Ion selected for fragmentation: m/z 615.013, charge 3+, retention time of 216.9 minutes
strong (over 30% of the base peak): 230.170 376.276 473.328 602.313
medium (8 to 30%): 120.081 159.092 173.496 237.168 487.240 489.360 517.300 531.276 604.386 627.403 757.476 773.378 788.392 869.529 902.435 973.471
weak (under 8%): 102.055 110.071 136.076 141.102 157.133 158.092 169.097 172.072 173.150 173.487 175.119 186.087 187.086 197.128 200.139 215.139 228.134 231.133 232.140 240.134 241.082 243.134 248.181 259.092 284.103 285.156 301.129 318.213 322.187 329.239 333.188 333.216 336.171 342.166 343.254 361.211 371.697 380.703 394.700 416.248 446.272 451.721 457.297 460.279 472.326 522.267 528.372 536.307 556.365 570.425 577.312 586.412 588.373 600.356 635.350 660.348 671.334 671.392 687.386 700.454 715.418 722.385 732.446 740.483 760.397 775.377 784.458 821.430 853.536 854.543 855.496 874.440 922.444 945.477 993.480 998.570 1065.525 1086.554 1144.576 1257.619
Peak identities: 376.276 y1, 473.328 y2, 237.168 y2++, 586.412 y3, 700.454 y4, 757.476 y5, 416.248 b1, 531.276 b2, 602.313 b3, 788.392 b4, 902.435 b5, 973.471 b6, 1086.554 b7, 1257.619 b9, 853.536 y6-NH3, 760.397 a4, 874.440 a5, 945.477 a6, 158.092 internal NA-CO, 172.072 internal GN, 186.087 internal NA, 200.139 internal NL-CO, 228.134 internal NL, 285.156 internal LGN, 301.129 internal WN, 159.092 imm. W, 230.170 cleaved tag
Suggested sequence: [+229.1629]-WDAWNALGNLPK[+229.1629]
Confidence: 99%
Alternative assignments: n/a
Modifications: a TMT 6/10/11-plex tag on the N-terminus and a TMT 6/10/11-plex tag on K12; Monoisotopic mass: 1842.0194 Da; Cleavages seen: 11 of 11; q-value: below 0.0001

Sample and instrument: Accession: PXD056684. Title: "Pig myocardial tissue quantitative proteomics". Sample source (organism): Sus scrofa domesticus. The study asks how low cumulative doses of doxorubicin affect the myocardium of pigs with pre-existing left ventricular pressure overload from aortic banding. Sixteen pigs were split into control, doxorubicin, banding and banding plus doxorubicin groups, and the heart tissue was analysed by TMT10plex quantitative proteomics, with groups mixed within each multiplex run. Conditions of this sample: strain: Large White; material: myocardial tissue. Cleavage enzyme: trypsin. Setup: Orbitrap Fusion, HCD.